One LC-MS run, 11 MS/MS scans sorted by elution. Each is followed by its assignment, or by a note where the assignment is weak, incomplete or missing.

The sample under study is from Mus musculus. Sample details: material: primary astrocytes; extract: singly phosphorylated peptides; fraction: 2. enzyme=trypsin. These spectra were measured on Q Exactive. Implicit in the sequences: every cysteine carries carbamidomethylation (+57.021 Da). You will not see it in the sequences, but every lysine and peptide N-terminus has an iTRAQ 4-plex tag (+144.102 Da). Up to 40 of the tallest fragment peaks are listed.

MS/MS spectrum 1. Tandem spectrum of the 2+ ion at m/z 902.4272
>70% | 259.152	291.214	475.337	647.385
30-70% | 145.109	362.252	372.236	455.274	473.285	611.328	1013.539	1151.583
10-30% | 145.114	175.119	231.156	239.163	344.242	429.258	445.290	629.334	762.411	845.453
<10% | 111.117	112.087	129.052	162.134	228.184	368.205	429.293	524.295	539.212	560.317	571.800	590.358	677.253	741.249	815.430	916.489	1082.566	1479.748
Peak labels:
b1	259.152
y1	291.214
y3	475.337
y5	647.385
b3-H2O	455.274
y2	362.252
b2	372.236
b3	473.285
cleaved tag	145.109
y9-CH4SO	1013.539
a2	344.242
b5-H3PO4	629.334
y7-CH4SO	845.453
y6	762.411
a1	231.156
a3	445.290
y8-CH4SO	916.489
y4	590.358
b4	560.317
Assignment: NLTSS(ph)PAM(ox)N(deam)GDLAK, 90%
Modifications: phosphorylation on S5, oxidation on M8 and deamidation on N9
Formula: C66[13C]6H123N18[15N]2O29PS
Organism: Mus musculus
Order not fixed by the main ion series: S5-M8

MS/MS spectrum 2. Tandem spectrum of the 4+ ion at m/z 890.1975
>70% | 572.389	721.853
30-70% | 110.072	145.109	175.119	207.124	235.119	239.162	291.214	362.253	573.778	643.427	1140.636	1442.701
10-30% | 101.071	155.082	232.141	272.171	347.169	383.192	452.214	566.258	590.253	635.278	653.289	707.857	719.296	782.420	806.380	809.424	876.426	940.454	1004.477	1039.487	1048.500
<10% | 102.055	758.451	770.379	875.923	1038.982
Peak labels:
y4	572.389
b12++	721.853
immonium H	110.072
y1	291.214
y5	643.427
y2	362.253
PH-CO internal	207.124
PH internal	235.119
y10	1140.636
b9++	573.778
b12	1442.701
cleaved tag	145.109
b4	590.253
b2	347.169
b1	232.141
b18++	1004.477
b5	719.296
b19-NH3++	1039.487
PG internal	155.082
PPNAGE internal	566.258
PGVE internal	383.192
b15++ iso1	876.426
immonium Q	101.071
b15++	875.923
y6	758.451
b13++	770.379
b19-H2O++	1038.982
immonium E	102.055
Assignment: SDNEETLGRPAQPPNAGESPHSPGVEDAPIAK selected as M+2, 80%; or SDNEETLGRPAQPPN(deam)AGESPHSPGVEDAPIAK selected as M+1, 10%
Organism: Mus musculus

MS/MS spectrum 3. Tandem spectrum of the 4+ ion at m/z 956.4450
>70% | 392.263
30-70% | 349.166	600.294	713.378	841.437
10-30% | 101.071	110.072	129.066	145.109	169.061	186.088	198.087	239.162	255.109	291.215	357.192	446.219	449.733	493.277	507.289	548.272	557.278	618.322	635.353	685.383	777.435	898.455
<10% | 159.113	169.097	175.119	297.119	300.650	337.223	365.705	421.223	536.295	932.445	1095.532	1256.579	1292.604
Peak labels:
y2	392.263
b6	713.378
b5	600.294
b2	349.166
b7	841.437
y1	291.215
y3	507.289
immonium Q	101.071
QG internal	186.088
a6	685.383
y4	635.353
y4-NH3	618.322
b8	898.455
cleaved tag	145.109
PPGLQ internal	493.277
b7-CH4SO	777.435
b3	446.219
b5-CH4SO	536.295
b10-H2O	1095.532
y10	1292.604
y14-H3PO4++	932.445
Assignment: GM(ox)PPGLQGQSVSSGSSEIKS(ph)DDEGDENLQDTK selected as M+2, 50%; or GM(ox)PPGLQGQS(ph)VSSGSSEIKSDDEGDENLQDTK selected as M+2, 15%; or GM(ox)PPGLQGQSVS(ph)SGSSEIKSDDEGDENLQDTK selected as M+2, 5%; or GM(ox)PPGLQGQSVSS(ph)GSSEIKSDDEGDENLQDTK selected as M+2, 5%

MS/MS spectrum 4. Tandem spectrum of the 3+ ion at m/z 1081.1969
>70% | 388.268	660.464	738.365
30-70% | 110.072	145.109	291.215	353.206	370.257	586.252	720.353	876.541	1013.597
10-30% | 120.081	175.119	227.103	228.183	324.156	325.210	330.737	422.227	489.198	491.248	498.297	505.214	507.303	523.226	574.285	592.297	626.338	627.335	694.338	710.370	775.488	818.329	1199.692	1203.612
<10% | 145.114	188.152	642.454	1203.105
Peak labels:
y2	388.268
b6-H3PO4	738.365
y3	660.464
immonium H	110.072
y1	291.215
y2-H2O	370.257
y6	1013.597
cleaved tag	145.109
PPEFD internal	586.252
b2	353.206
y5	876.541
b3-H3PO4	422.227
y19++ iso1	1203.612
immonium F	120.081
y6++	507.303
PPE internal	324.156
y8	1199.692
y4	775.488
PE internal	227.103
y6-H2O++	498.297
HTDK internal	626.338
PEFD internal	489.198
b6-H2O	818.329
a2	325.210
y3++	330.737
a1	188.152
y19++	1203.105
y3-H2O	642.454
Assignment: AHS(ph)STQPPEFDSGVETFSVHTDKPK selected as M+1, 65%; or AHSS(ph)TQPPEFDSGVETFSVHTDKPK selected as M+1, 25%
Organism: Mus musculus

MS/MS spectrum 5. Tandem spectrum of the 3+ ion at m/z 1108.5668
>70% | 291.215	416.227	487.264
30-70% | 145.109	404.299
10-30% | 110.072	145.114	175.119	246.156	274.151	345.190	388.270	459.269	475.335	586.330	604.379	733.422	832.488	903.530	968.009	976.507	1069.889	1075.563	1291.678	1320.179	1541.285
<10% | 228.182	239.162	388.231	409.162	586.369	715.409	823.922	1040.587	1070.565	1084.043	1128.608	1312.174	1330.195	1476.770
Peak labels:
b4	487.264
b3	416.227
y1	291.215
y2	404.299
cleaved tag	145.109
b5	586.330
y3	475.335
b1	274.151
parent-H3PO4+++	1075.563
immonium H	110.072
y5	733.422
b11	1291.678
b2	345.190
y7	903.530
a1	246.156
y4	604.379
y6	832.488
y22-H3PO4++	1320.179
a4	459.269
a3	388.231
y4-H2O	586.369
y8	1040.587
y5-H2O	715.409
Assignment: EAAAVGSSSKDERS(ph)PQNLSHAVEEALK selected as M+1, 45%; or EAAAVGSSSKDERSPQNLS(ph)HAVEEALK selected as M+1, 15%; or EAAAVGS(ph)SSKDERSPQNLSHAVEEALK selected as M+1, 15%; or EAAAVGSS(ph)SKDERSPQNLSHAVEEALK selected as M+1, 10%
Organism: Mus musculus

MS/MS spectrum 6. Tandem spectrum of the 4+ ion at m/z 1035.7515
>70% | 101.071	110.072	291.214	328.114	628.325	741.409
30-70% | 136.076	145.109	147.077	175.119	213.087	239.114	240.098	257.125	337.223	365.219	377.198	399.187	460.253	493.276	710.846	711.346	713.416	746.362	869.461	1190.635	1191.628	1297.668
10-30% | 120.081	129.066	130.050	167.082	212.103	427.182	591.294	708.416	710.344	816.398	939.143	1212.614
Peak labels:
b5	628.325
immonium H	110.072
immonium Q	101.071
PDD internal	328.114
b6	741.409
cleaved tag	145.109
immonium Y	136.076
b7	869.461
PPGI internal	365.219
y1	147.077
PPGIQ internal	493.276
b2	377.198
y12	1297.668
a6	713.416
PDDV internal	427.182
y1-H2O	129.066
y1-NH3	130.050
Assignment: MTPPGIQQQT(ph)PDDVYSQVGTVSADTPPPHHGLQTSVQ selected as M+2, 25%; or MTPPGIQQQTPDDVYSQVGTVSADT(ph)PPPHHGLQTSVQ selected as M+2, 10%

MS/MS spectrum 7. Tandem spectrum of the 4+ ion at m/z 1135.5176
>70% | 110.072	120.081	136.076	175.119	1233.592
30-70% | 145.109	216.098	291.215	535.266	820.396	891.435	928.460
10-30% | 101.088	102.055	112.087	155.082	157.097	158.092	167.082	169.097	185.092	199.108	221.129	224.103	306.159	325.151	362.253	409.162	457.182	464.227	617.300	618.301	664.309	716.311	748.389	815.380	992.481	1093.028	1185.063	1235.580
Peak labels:
y12	1233.592
immonium F	120.081
immonium H	110.072
y1	175.119
immonium Y	136.076
y7	820.396
cleaved tag	145.109
NT internal	216.098
b7-H3PO4	928.460
y8	891.435
y4	535.266
b5-H3PO4	716.311
y5	664.309
PS internal	185.092
immonium E	102.055
y9	992.481
PS-H2O internal	167.082
b6++	457.182
y2	306.159
b6-H3PO4	815.380
y12++	617.300
b3-H3PO4	464.227
y1-NH3	158.092
immonium R-NH3	112.087
TP internal	199.108
GV internal	157.097
Assignment: S(ph)YSHDVLPKES(ph)PSSTEADGELYTFNTPSGTAGVETQMR selected as M+2, 25%; or SYS(ph)HDVLPKES(ph)PSSTEADGELYTFNTPSGTAGVETQMR selected as M+2, 15%; or S(ph)YSHDVLPKESPSSTEADGELYTFNT(ph)PSGTAGVETQMR selected as M+2, 10%; or SYS(ph)HDVLPKESPSSTEADGELYTFNT(ph)PSGTAGVETQMR selected as M+2, 5%

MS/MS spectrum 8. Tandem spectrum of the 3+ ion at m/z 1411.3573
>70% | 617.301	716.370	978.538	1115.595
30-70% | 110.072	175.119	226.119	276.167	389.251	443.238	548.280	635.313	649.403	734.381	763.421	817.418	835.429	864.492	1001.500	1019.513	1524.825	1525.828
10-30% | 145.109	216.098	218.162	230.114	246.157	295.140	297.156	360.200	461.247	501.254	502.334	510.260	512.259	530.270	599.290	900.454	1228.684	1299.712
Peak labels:
b5-H2O	617.301
y9	1115.595
b6-H2O	716.370
y8	978.538
y1	175.119
b5	635.313
b4	548.280
b3-H2O	443.238
b6	734.381
y7	864.492
y3	389.251
b7	835.429
y13 iso1	1525.828
b7-H2O	817.418
b9-H3PO4	1019.513
y2	276.167
y13	1524.825
PQ internal	226.119
immonium H	110.072
y5	649.403
y10	1228.684
b1	246.157
b3	461.247
PQA internal	297.156
cleaved tag	145.109
b2	360.200
NT internal	216.098
y4	502.334
TQ internal	230.114
b4-H2O	530.270
a1	218.162
y11	1299.712
Assignment: TNTSSVTTT(ph)ITQATATANTANTENSPQALHNSQFLLTR selected as M+2, 50%; or TNTSSVTT(ph)TITQATATANTANTENSPQALHNSQFLLTR selected as M+2, 35%; or TNTSSVTTTITQATATANTANTENS(ph)PQALHNSQFLLTR selected as M+2, 10%
Organism: Mus musculus

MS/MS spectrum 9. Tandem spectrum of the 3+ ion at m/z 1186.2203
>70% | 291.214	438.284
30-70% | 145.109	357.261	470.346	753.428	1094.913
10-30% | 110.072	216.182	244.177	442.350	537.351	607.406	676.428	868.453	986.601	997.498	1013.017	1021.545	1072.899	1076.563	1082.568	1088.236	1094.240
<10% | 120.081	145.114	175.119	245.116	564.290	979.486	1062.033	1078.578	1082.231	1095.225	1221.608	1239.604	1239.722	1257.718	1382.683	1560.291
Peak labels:
y1	291.214
y2	438.284
b3	470.346
b2	357.261
y5	753.428
cleaved tag	145.109
b5-H3PO4	676.428
b1	244.177
a3	442.350
y3	537.351
immonium H	110.072
a1	216.182
y6	868.453
b4	607.406
y7	997.498
b8-H3PO4	986.601
immonium F	120.081
y7-H2O	979.486
y9-H2O	1221.608
Assignment: VLLHS(ph)PGRPSS(ph)PRFS(ph)SLDLEEDSEVFK, 25%; or VLLHS(ph)PGRPSSPRFS(ph)S(ph)LDLEEDSEVFK, 25%; or VLLHS(ph)PGRPSS(ph)PRFSS(ph)LDLEEDSEVFK, 20%; or VLLHS(ph)PGRPS(ph)S(ph)PRFSSLDLEEDSEVFK, 15%
Organism: Mus musculus

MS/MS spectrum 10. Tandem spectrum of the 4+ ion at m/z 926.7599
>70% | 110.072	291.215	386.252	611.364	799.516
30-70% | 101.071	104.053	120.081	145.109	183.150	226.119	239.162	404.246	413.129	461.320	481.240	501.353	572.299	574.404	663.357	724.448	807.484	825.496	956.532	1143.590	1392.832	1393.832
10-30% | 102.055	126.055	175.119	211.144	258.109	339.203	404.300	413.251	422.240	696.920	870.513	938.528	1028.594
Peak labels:
y1	291.215
b2	386.252
y6	799.516
b4	611.364
b6-H2O	807.484
QP internal	226.119
immonium M	104.053
y4	574.404
y3	461.320
immonium Q	101.071
b5	724.448
IP-CO internal	183.150
b6	825.496
b7	956.532
y12 iso1	1393.832
y12	1392.832
PPSAQ internal	481.240
cleaved tag	145.109
b7-H2O	938.528
PQI internal	339.203
y2	404.300
y12++	696.920
IP internal	211.144
Assignment: LQPQITMIPPSAQPPRTQT(ph)PPLGQTPQLGLK selected as M+2, 55%; or LQPQITMIPPS(ph)AQPPRTQTPPLGQTPQLGLK selected as M+2, 20%; or LQPQITMIPPSAQPPRT(ph)QTPPLGQTPQLGLK selected as M+2, 10%
Organism: Mus musculus

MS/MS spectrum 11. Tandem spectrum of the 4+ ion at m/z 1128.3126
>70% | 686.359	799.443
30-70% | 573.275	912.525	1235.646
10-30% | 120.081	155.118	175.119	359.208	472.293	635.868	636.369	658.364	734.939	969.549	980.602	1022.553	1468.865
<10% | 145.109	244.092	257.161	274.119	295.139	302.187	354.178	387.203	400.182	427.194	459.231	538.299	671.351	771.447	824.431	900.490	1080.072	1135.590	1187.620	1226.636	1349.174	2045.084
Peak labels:
b5	686.359
b6	799.443
b4	573.275
y19++	1235.646
b7	912.525
y15++	1022.553
y7	980.602
immonium F	120.081
a5	658.364
b8	969.549
y1	175.119
y10++	734.939
y10	1468.865
cleaved tag	145.109
y19-H2O++	1226.636
a6	771.447
PSQN internal	427.194
y13++	900.490
b3	459.231
EN internal	244.092
y4	538.299
Assignment: QGENLILGFS(ph)IGGGIDQDPSQNPFSEDKTDKGIYVTR selected as M+2, 65%; or QGENLILGFSIGGGIDQDPS(ph)QNPFSEDKTDKGIYVTR selected as M+2, 10%; or QGENLILGFS(ph)IGGGIDQ(deam)DPSQNPFSEDKTDKGIYVTR selected as M+1, 5%
Organism: Mus musculus